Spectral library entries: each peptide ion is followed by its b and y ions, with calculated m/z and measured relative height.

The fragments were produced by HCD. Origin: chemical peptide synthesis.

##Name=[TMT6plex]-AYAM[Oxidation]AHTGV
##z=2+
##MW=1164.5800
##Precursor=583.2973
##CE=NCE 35
Mass,I(rel),assignment
118.086,4,y1
175.108,11,y2
276.155,18,y3
301.207,13,b1
413.214,25,y4
445.723,62,b6(2+)
484.251,18,y5
496.247,40,b7(2+)
524.758,31,b8(2+)
535.308,45,b3
682.343,69,b4
753.380,100,b5

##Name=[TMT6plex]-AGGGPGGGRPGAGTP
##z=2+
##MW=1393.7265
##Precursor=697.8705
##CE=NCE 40
Mass,I(rel),assignment
116.071,68,y1
217.118,20,y2
301.207,100,b1
358.229,42,b2
402.198,12,y5
415.250,49,b3
448.749,91,b9(2+)
462.238,1,y11(2+)
472.272,86,b4
497.275,2,b10(2+)
499.251,43,y6
525.786,6,b11(2+)
561.304,9,b12(2+)
569.324,5,b5
589.815,18,b13(2+)
626.346,100,b6
640.339,32,b14(2+)
655.352,11,y7
683.367,31,b7
712.374,15,y8
740.389,35,b8
769.395,9,y9
826.417,10,y10
896.490,7,b9
923.469,25,y11
980.491,17,y12
1037.512,18,y13
1094.534,63,y14

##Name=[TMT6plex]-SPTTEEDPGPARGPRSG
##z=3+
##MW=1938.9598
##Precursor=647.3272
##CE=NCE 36
Mass,I(rel),assignment
317.202,4,b1
473.247,2,y5
476.260,100,y10(2+)
515.303,1,b3
616.350,1,b4
745.393,2,b5
812.390,1,y16(2+)
874.436,1,b6
951.512,1,y10
989.462,18,b7

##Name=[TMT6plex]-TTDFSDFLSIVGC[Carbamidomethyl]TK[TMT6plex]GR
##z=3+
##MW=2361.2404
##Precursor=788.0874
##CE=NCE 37
Mass,I(rel),assignment
175.119,14,y1
232.140,7,y2
295.203,4,y3(2+)
331.218,17,b1
345.727,6,y4(2+)
425.742,6,y5(2+)
432.266,7,b2
454.253,8,y6(2+)
503.787,12,y7(2+)
547.292,75,b3
560.329,9,y8(2+)
603.845,18,y9(2+)
660.387,8,y10(2+)
690.446,7,y4
694.361,14,b4
733.921,47,y11(2+)
781.393,9,b5
791.435,4,y12(2+)
834.951,5,y13(2+)
850.477,10,y5
896.420,100,b6
907.498,58,y6
908.485,47,y14(2+)
1006.567,36,y7
1016.522,7,y16(2+)
1043.488,35,b7
1094.572,12,b16(2+)
1119.651,13,y8
1156.572,7,b8
1206.683,28,y9
1243.604,11,b9
1319.767,6,y10

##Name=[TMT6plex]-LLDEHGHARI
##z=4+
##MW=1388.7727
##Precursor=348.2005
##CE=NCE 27
Mass,I(rel),assignment
230.798,5,y6(3+)
248.653,2,y4(2+)
273.812,2,y7(3+)
277.164,6,y5(2+)
288.203,3,y2
312.155,2,y8(3+)
343.254,100,b1
345.693,41,y6(2+)
359.240,16,y3
410.215,8,y7(2+)
456.338,15,b2
467.728,38,y8(2+)
496.299,9,y4
524.270,3,y9(2+)
553.320,30,y5
571.365,21,b3
690.379,3,y6
700.408,2,b4

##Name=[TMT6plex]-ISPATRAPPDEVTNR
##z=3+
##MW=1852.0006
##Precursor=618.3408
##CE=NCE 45
Mass,I(rel),assignment
175.119,100,y1
289.162,14,y2
343.254,68,b1
390.210,12,y3
415.704,5,y7(2+)
428.266,28,b6(2+)
430.286,92,b2
463.785,11,b7(2+)
464.230,4,y8(2+)
489.278,29,y4
527.339,5,b3
598.376,51,b4
618.321,94,y5
682.872,11,b11(2+)
699.424,23,b5
733.348,21,y6
755.884,2,y14(2+)
830.400,43,y7
839.952,3,b14(2+)
927.453,41,y8
998.490,14,y9

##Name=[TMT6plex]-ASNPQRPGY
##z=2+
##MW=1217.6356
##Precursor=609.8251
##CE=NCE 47
Mass,I(rel),assignment
182.081,2,y1
239.103,4,y2
301.207,22,b1
336.155,22,y3
388.239,29,b2
442.251,6,b6(2+)
492.257,6,y4
502.282,100,b3
599.335,7,b4
620.315,3,y5
717.368,20,y6
727.394,17,b5
831.411,5,y7
918.443,11,y8

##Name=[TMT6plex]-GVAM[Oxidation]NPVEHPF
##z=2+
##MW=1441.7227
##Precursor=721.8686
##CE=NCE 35
Mass,I(rel),assignment
263.139,100,y2
287.192,4,b1
386.260,12,b2
400.198,15,y3
457.297,16,b3
529.241,4,y4
590.803,14,b9(2+)
604.333,16,b4
639.329,1,b10(2+)
718.376,65,b5
725.362,3,y6
815.428,4,b6
914.497,15,b7
1043.539,38,b8
1180.598,4,b9

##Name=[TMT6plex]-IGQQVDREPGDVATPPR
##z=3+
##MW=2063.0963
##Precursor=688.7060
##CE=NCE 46
Mass,I(rel),assignment
175.119,49,y1
272.172,16,y2
343.254,33,b1
369.224,52,y3
400.276,27,b2
470.272,10,y4
513.798,14,b7(2+)
528.334,47,b3
541.309,13,y5
578.320,8,b8(2+)
597.815,7,y11(2+)
640.378,52,y6
655.357,6,b10(2+)
656.393,42,b4
704.863,3,y13(2+)
712.870,100,b11(2+)
755.461,10,b5
762.404,9,b12(2+)
797.923,5,b13(2+)
812.426,8,y8
848.447,1,b14(2+)
861.432,1,y16(2+)
870.488,24,b6
909.479,33,y9
1038.521,5,y10
1309.650,1,y12
1424.733,2,b11

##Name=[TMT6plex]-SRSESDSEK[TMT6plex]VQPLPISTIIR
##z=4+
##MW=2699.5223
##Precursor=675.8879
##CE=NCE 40
Mass,I(rel),assignment
175.119,30,y1
237.155,4,b2(2+)
280.671,1,b3(2+)
288.203,5,y2
317.202,2,b1
345.193,7,b4(2+)
388.709,1,b5(2+)
400.255,4,y7(2+)
401.287,2,y3
446.222,40,b6(2+)
473.303,1,b2
488.928,24,b9(3+)
489.738,3,b7(2+)
502.335,4,y4
521.951,28,b10(3+)
554.259,11,b8(2+)
560.335,1,b3
564.637,97,b11(3+)
589.367,27,y5
596.988,21,b12(3+)
634.683,16,b13(3+)
667.034,2,b14(3+)
702.451,15,y6
704.728,1,b15(3+)
732.888,22,b9(2+)
776.410,2,b5
782.423,22,b10(2+)
797.516,2,y12(2+)
799.504,100,y7
842.811,1,b19(3+)
846.452,32,b11(2+)
891.437,11,b6
894.978,3,b12(2+)
905.554,5,y14(2+)
912.588,6,y8
951.520,8,b13(2+)
1009.640,33,y9
1107.512,7,b8
1137.699,4,y10
1236.767,2,y11

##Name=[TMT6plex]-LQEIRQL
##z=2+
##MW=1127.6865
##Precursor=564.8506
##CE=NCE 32
Mass,I(rel),assignment
132.102,10,y1
260.160,9,y2
343.254,80,b1
416.262,10,y3
435.274,100,b5(2+)
471.313,15,b2
499.303,59,b6(2+)
529.346,75,y4
600.355,82,b3
658.388,5,y5
713.440,18,b4
786.447,28,y6
869.541,8,b5

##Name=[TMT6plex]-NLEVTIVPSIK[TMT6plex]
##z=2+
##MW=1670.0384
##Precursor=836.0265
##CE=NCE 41
Mass,I(rel),assignment
344.213,70,b1
376.276,50,y1
457.297,36,b2
489.360,17,y2
576.392,11,y3
586.340,100,b3
673.445,100,y4
685.408,46,b4
772.513,17,y5
786.456,67,b5
885.597,3,y6
899.540,22,b6
986.645,4,y7
998.608,12,b7
1085.713,1,y8

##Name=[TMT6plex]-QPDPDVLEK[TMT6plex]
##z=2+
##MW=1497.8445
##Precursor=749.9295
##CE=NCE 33
Mass,I(rel),assignment
358.229,100,b1
376.276,23,y1
455.282,2,b2
465.279,5,y6(2+)
505.318,12,y2
570.308,82,b3
571.319,16,y8(2+)
618.402,13,y3
717.471,20,y4
782.388,12,b5
832.498,2,y5
881.457,3,b6
929.551,65,y6
994.541,2,b7
1044.578,2,y7
1123.583,4,b8
1141.630,30,y8

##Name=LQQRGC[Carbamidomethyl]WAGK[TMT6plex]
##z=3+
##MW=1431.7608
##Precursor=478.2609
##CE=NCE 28
Mass,I(rel),assignment
242.150,13,b2
252.671,5,y3(2+)
372.185,5,b6(2+)
376.276,13,y1
433.297,100,y2
465.224,13,b7(2+)
500.743,8,b8(2+)
504.334,47,y3
526.310,2,b4
532.287,8,y7(2+)
583.331,2,b5
596.316,94,y8(2+)
660.346,30,y9(2+)
690.414,6,y4
743.362,12,b6
929.441,4,b7